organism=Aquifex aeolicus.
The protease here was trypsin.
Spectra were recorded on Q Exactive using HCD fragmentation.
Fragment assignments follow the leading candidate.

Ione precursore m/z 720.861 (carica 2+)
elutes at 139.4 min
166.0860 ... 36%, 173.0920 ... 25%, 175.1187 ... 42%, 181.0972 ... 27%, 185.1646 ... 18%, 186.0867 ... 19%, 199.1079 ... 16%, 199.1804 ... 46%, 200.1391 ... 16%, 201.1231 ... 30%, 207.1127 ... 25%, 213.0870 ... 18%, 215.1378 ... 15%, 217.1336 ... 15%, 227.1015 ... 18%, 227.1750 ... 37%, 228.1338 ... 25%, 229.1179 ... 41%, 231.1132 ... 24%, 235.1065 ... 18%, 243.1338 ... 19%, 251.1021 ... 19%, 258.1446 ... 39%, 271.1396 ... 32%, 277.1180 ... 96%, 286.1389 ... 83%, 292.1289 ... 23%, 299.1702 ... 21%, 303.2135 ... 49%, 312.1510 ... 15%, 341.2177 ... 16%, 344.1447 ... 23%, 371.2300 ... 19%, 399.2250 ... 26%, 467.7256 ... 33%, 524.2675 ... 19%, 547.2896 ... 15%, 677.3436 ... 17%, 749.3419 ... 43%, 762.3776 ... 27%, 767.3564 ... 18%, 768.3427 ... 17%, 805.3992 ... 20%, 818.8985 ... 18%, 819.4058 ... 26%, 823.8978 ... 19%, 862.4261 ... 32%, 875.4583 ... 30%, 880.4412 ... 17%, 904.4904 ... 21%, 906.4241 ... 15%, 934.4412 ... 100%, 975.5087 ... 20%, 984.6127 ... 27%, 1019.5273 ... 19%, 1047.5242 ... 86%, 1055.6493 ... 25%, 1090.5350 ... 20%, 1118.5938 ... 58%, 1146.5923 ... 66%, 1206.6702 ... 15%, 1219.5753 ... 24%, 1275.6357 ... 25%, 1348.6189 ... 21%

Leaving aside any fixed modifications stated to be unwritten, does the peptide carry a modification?
No, none.

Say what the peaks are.
| m/z | ion |
|---|---|
| 934.4412 | b7 |
| 277.1180 | y2-H2O |
| 1047.5242 | b8 |
| 1146.5923 | b9 |
| 1118.5938 | a9 |
| 166.0860 | y1 |
| 467.7256 | b7^2 |
| 762.3776 | int. PFFQEL |
| 1275.6357 | b10 |
| 805.3992 | b6 |
| 1019.5273 | a8 |
| 524.2675 | b8^2 |
| 677.3436 | b5 |

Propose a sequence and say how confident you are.
ERPFFQELVEF (98%)

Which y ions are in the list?
y1.